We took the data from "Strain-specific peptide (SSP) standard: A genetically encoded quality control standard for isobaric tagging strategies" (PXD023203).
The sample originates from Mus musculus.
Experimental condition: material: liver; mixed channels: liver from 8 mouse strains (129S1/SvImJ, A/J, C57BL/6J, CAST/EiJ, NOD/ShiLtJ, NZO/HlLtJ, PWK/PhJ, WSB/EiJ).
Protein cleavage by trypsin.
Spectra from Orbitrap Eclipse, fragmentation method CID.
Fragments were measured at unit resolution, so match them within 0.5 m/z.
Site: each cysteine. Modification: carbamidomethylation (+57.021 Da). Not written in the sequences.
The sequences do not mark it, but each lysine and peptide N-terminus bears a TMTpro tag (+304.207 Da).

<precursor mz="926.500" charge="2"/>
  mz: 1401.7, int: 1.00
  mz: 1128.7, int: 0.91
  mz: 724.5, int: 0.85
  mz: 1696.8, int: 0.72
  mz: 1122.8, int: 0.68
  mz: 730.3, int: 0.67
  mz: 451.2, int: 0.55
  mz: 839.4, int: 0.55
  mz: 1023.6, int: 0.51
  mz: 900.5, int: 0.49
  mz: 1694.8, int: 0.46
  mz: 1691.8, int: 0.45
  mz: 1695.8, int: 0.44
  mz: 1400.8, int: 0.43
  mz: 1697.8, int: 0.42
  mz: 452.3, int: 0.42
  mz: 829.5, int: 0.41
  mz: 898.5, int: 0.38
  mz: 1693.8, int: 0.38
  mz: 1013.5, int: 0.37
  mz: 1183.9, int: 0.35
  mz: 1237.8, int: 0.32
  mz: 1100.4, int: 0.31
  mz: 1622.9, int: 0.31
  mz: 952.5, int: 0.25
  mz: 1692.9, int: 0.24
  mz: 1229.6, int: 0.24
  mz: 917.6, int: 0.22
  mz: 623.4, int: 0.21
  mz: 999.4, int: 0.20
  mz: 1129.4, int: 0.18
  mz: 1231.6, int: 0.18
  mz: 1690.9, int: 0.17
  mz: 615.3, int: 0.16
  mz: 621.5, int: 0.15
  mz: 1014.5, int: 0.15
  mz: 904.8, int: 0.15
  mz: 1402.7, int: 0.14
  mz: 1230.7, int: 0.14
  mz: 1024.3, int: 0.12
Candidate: FYDVALDTGDK
Probability: 99%
Modified residues: only the fixed ones
Molecular formula: C72[13C]14H132N14[15N]4O26
Calculated mass: 1850.9911 Da
Explained intensity: 60%
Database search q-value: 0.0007
Source protein: Cysteine sulfinic acid decarboxylase (Csad, Q9DBE0)
Protein's organism: Mus musculus
Residues the ladder does not order: G9-D10
Peak identities: 451.2 (y1), 623.4 (y3), 724.5 (y4), 839.4 (y5), 952.5 (y6), 1023.6 (y7), 1122.8 (y8), 1237.8 (y9), 1400.8 (y10), 615.3 (b2), 730.3 (b3), 829.5 (b4), 900.5 (b5), 1013.5 (b6), 1128.7 (b7), 1229.6 (b8), 1401.7 (b10), 917.6 (precursor-H2O 2+), 1014.5 (b6 M+1), 1230.7 (b8 M+1), 1402.7 (b10 M+1)